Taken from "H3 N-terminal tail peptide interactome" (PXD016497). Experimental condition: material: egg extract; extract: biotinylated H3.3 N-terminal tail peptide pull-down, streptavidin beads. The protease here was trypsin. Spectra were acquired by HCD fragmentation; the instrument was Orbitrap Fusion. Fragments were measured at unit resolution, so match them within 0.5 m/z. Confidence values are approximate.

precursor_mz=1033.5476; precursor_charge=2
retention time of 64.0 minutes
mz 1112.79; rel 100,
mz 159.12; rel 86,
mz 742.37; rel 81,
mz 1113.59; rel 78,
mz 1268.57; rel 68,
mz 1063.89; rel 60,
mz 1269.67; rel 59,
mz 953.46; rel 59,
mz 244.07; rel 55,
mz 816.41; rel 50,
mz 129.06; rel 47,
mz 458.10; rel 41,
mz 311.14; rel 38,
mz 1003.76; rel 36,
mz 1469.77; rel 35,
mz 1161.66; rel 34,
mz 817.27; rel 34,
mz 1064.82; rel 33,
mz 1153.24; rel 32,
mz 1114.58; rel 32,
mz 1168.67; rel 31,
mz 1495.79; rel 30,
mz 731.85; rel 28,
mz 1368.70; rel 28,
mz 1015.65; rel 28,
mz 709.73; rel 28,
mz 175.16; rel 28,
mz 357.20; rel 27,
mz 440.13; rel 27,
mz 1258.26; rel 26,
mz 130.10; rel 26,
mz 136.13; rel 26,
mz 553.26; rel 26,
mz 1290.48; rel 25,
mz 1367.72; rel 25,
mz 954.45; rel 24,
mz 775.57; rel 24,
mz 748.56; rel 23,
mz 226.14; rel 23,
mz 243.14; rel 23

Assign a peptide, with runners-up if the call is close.
NELTLQVTTLHAALEQER (prob. 99%)

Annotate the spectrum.
175.16 -> y1; 226.14 -> b2-H2O; 244.07 -> b2; 357.20 -> b3; 440.13 -> b4-H2O; 458.10 -> b4; 553.26 -> b5-H2O; 748.56 -> y13²⁺; 816.41 -> y7; 817.27 -> y7+i; 953.46 -> y8; 954.45 -> y8+i; 1268.57 -> y11; 1269.67 -> y11+i; 1367.72 -> y12; 1495.79 -> y13

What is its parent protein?
G kinase-anchoring protein 1-A (gkap1-a, Q6GNQ4), residues 315 to 332; the same sequence is also encoded elsewhere (other genes: 3).

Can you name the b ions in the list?
b2, b3 and b4.